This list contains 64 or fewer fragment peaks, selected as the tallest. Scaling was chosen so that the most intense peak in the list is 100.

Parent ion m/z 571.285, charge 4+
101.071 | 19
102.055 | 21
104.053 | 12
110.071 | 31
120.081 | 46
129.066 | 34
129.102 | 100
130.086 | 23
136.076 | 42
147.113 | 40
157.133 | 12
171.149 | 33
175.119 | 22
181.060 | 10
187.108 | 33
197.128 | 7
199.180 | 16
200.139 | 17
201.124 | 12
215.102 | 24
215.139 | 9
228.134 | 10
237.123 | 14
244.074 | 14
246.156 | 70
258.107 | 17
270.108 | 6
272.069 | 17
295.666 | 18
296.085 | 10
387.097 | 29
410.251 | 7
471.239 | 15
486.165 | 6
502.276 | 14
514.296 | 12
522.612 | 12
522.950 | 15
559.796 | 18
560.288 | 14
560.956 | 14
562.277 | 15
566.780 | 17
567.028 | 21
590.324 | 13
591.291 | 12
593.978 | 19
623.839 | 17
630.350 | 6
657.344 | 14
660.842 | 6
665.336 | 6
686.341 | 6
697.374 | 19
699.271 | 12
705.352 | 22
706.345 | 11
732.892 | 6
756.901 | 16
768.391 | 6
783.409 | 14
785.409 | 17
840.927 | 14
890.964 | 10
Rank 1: QC[Carbamidomethyl]DVVDTAFKN[Deamidated]GLKDTKDAR
Estimated confidence: 99%
Also possible: -
PTMs: carbamidomethylation on C2 and deamidation on N11
Bond coverage: 12 of 19
Protein match: Tektin-1 (TEKT1, Q969V4)
Residues: 256-275
Taxon: Homo sapiens
Residues the ladder does not order: Q1-V4, G12-K14, T16-D18
Matched peaks: 101.071 is a1, 120.081 is immonium F, 175.119 is y1, 246.156 is y2, 272.069 is b2-NH3, 295.666 is y5^2, 387.097 is b3-NH3, 486.165 is b4-NH3, 502.276 is y9^2, 522.612 is y14^3, 522.950 is y14^3 iso1, 559.796 is y10^2, 560.956 is y15^3, 566.780 is prec-H2O^4, 567.028 is prec-NH3^4, 590.324 is y5, 593.978 is y16^3, 623.839 is y11^2, 697.374 is y12^2, 699.271 is b6-H2O, 705.352 is y6, 732.892 is y13^2, 783.409 is y14^2, 840.927 is y15^2

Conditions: In terms of species, the sample is from Homo sapiens. Recorded for this sample: material: ejaculated spermatozoa. Enzyme used for proteolysis: trypsin. Precursors were fragmented using HCD.